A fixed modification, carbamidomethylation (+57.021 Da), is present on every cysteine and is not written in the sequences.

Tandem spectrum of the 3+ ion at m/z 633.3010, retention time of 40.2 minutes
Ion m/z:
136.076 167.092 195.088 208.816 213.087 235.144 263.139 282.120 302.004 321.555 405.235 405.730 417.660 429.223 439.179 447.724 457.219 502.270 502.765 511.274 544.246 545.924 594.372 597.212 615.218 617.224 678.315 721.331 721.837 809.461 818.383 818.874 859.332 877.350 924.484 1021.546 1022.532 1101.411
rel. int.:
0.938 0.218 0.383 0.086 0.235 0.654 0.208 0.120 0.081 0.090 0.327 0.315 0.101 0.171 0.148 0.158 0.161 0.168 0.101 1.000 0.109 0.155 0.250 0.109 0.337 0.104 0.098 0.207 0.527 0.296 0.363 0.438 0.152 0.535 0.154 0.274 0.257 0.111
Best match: YVGHSMSDPDSQYRKK
ID confidence: 90%
Mods: none | Formula: C81H124N24O27S | Monoisotopic mass: 1896.8788 Da | Error: +1.2 ppm | Explained intensity: 70% | Backbone bonds with an ion: 7 of 15 | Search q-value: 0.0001 | Precursor neutral mass: 1896.881 Da | Order not fixed by the main ion series: Y1-V2, G3-H4, M6-D8, S11-Q12, Y13-K16
Fragment assignments: 511.274 is y8(2+), 136.076 is Imm-Y, 235.144 is a2, 877.350 is b8, 195.088 is int. GH, 818.383 is y14(2+), 405.235 is y6(2+), 809.461 is y6, 1021.546 is y8, 594.372 is y4, 213.087 is int. DP, 167.092 is int. GH-28, 263.139 is b2, 429.223 is a4, 502.270 is y8-18(2+), 457.219 is b4, 545.924 is y14(3+), 924.484 is y7, 859.332 is b8-18, 439.179 is b8(2+), 282.120 is int. GHS, 544.246 is b5, 502.765 is y8-17(2+)

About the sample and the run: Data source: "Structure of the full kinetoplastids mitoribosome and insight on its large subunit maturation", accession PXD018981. Species in the dataset: Leishmania tarentolae and Trypanosoma cruzi cruzi. The peptides result from digestion with trypsin. Tandem mass spectra were obtained on Q Exactive.